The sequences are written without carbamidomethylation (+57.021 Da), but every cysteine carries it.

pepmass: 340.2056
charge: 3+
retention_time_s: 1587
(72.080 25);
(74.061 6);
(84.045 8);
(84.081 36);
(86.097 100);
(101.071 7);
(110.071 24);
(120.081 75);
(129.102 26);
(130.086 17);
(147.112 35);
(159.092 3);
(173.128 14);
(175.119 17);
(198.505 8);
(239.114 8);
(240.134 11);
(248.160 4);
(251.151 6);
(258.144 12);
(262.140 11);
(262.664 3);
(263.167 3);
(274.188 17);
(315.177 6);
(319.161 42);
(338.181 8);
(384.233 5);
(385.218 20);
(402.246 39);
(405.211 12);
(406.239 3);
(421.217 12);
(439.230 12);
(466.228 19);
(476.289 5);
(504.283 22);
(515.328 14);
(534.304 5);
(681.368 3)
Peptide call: KEFVLQVR
Reliability: almost certain, 99%
Next best: none in contention
Mods: none | Elemental formula: C47H79N13O12 | Theoretical neutral mass: 1017.5971 Da | Error: -2.1 ppm | Backbone bonds with an ion: 6 of 7 | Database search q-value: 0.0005 | Precursor neutral mass: 1017.595 Da | Residues the ladder does not order: K1-E2
Interpreted peaks: 72.080 is immonium V, 84.045 is immonium E-H2O, 84.081 is immonium K-NH3, 86.097 is immonium L/I, 101.071 is immonium Q, 120.081 is immonium F, 175.119 is y1, 240.134 is b2-H2O, 258.144 is b2, 274.188 is y2, 384.233 is y3-H2O, 385.218 is y3-NH3, 402.246 is y3, 405.211 is b3, 476.289 is a4, 504.283 is b4, 515.328 is y4
Likely co-fragmented peptide: SLHTLFGDK, 3+, precursor 339.85. Ions: 147.112 is y1, 262.140 is y2, 319.161 is y3, 338.181 is b3, 439.230 is b4, 466.228 is y4

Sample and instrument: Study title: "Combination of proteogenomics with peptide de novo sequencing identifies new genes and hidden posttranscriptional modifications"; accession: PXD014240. The sample was sourced from Sordaria macrospora. Sample conditions: strain: R19027 (wild type); genotype: wild type; genome: PRJNA391581; material: mycelium; time: 7 days; medium: BMM liquid medium; method: trypsin digestion, pH 8. The protease used was trypsin.